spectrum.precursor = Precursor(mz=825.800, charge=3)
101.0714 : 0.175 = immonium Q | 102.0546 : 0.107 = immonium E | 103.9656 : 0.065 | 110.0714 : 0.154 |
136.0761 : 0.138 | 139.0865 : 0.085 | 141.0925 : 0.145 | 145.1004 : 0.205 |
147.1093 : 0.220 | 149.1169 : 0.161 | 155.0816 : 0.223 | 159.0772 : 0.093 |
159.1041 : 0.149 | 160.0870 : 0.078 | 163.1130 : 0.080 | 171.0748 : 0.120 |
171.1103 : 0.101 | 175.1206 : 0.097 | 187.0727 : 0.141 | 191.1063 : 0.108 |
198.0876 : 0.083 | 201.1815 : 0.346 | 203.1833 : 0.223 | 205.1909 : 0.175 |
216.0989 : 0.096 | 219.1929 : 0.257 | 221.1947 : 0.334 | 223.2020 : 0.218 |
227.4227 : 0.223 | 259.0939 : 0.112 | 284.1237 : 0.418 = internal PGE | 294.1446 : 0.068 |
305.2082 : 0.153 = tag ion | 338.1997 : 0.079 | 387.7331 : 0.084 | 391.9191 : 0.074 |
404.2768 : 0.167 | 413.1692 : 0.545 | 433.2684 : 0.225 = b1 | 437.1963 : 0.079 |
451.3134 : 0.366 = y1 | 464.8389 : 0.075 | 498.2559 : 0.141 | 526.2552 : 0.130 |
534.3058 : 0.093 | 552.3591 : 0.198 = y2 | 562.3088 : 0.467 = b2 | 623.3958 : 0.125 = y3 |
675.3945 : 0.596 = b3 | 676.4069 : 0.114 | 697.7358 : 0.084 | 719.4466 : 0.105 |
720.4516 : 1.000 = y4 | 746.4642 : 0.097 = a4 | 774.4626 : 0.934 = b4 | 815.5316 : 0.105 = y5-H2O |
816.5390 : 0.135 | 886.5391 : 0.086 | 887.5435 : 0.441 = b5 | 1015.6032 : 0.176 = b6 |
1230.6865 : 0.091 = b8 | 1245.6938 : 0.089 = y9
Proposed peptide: [iTRAQ8plex]-QELVIQSQPGEELPATK[iTRAQ8plex] - 99%
Mods: an iTRAQ 8-plex tag on the N-terminus and an iTRAQ 8-plex tag on K17
Formula: C95[13C]14H183N27[15N]2O35
Share of listed intensity explained: 47%
Bond coverage: 11 of 16
Residues whose order the peaks leave open: S7-Q8, P9-L13

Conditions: The sample is from Capra hircus. The sample: strain: Anhui white goat; material: ovary; itraq mix: prepubertal and pubertal ovaries. The digesting enzyme was trypsin. Mass spectrometer used: Q Exactive HF.